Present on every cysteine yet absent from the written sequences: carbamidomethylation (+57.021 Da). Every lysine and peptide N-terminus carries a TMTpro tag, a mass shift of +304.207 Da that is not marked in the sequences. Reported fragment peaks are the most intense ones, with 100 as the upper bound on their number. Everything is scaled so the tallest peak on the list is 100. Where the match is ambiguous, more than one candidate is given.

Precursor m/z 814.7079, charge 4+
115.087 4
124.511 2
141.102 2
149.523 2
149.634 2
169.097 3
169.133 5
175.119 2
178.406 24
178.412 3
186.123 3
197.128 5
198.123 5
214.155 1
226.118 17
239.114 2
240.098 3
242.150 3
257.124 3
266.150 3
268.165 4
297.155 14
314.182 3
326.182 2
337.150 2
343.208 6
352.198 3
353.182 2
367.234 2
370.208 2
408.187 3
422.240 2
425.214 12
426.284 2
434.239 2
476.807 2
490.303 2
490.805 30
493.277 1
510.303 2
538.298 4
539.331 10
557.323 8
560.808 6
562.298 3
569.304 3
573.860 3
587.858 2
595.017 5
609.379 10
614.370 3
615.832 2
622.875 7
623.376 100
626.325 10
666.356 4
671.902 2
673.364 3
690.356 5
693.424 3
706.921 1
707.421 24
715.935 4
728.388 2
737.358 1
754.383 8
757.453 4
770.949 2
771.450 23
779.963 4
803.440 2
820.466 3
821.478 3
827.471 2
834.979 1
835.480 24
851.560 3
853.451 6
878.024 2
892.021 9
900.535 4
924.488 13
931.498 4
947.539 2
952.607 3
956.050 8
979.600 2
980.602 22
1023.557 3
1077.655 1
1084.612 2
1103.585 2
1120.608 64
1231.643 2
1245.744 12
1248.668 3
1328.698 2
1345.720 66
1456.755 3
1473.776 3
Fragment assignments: y1 +R = 175.119; y3 +PA = 343.208; y5 +PE = 569.304; y6 +G = 626.325; y7 +Q = 754.383; y8 +V = 853.451; y9 +A = 924.488; y10 +V = 1023.557; y11 +P = 1120.608; y11++ = 560.808; y12 +Q = 1248.668; y13 +P = 1345.720; y13++ = 673.364; y14 +Q = 1473.776; b2 +NK = 851.560; b2++ = 426.284; b3 +E = 980.602; b3++ = 490.805; b4 +P = 1077.655; b4++ = 539.331; b5++ +P = 587.858; b6 +A = 1245.744; b6++ = 623.376; b7++ +P = 671.902; b8++ +A = 707.421; b9++ +Q = 771.450; b10++ +Q = 835.480; b11++ +L = 892.021; b12++ +Q = 956.050; y3-NH3 = 326.182; y7-NH3 = 737.358; y11-NH3 = 1103.585; y12-NH3 = 1231.643; y12-H2O++ = 615.832; y13-NH3 = 1328.698; y14-NH3 = 1456.755; y14-H2O++ = 728.388; b6-H2O++ = 614.370; b12-NH3++ = 947.539; a3 = 952.607; int PA-CO = 141.102; int PA = 169.097; int PV-CO = 169.133; int PV = 197.128; int QP-CO = 198.123; int QL-CO = 214.155; int QP = 226.118; int QL = 242.150; int QQ = 257.124; int PPA = 266.150; int PVA = 268.165; int PAQ = 297.155; int PVAV = 367.234; int QQL = 370.208; int PQPV = 422.240; int PAQQ = 425.214; int PPAPA = 434.239; int PQPVA = 493.277; int PAQQL = 538.298; int PPAPAQ = 562.298; int PAQQLQ = 666.356
Peptide matches:
1) NKEPPAPAQQLQPQPVAVQGPEPAR (confident, 99%)
Monoisotopic mass: 3254.8021 Da; Matched intensity: 80%; Bond coverage: 21 of 24; Protein's organism: Homo sapiens; Observed mass: 3254.802 Da; Stretches of unproven order: N1-K2, P21-E22, P23-A24

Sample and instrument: This sample is of Homo sapiens origin. The proteins were cleaved with trypsin. MS2 spectra: HCD, acquired on Orbitrap Fusion Lumos.